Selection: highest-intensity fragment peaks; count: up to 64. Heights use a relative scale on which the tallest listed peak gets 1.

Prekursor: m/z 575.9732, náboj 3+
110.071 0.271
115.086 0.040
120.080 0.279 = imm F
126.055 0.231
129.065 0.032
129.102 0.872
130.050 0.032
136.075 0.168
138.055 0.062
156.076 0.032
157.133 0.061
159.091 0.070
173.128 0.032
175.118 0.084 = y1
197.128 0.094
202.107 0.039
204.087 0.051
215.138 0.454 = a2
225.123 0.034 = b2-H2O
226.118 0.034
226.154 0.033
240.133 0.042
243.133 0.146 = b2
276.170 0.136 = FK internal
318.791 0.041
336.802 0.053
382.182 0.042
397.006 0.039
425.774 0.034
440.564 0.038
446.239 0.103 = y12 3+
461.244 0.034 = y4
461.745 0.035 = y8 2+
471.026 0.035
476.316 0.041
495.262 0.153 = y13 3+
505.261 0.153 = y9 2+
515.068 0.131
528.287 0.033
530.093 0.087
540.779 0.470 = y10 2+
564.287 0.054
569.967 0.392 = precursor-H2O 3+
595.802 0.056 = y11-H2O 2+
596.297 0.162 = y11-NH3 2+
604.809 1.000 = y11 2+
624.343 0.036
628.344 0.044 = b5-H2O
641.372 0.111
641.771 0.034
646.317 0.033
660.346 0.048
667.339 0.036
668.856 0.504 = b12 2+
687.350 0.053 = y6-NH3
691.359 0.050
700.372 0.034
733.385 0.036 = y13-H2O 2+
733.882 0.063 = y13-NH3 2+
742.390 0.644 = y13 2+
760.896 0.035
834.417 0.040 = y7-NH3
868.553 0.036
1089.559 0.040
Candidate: EIFKQASAFSRASQR
Confidence: 0.99
Close rivals: none close
Mods: none
Elemental formula: C75H120N24O23
Bonds covered: 9 of 14
Organism: Homo sapiens
Measured neutral mass: 1724.898 Da
Residues whose order the peaks leave open: E1-I2, A8-R11, S13-Q14

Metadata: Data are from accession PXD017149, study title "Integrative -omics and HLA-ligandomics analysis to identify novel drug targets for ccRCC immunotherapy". Sample species: Homo sapiens. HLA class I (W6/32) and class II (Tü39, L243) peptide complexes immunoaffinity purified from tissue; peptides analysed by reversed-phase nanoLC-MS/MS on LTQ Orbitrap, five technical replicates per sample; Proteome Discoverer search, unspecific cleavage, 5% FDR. Sample conditions: material: tumor tissue; clinical group: clear cell renal cell carcinoma; extract: HLA class II peptides (Tü39 and L243 immunoprecipitation). No protease was added before measurement. Acquired on LTQ Orbitrap with HCD.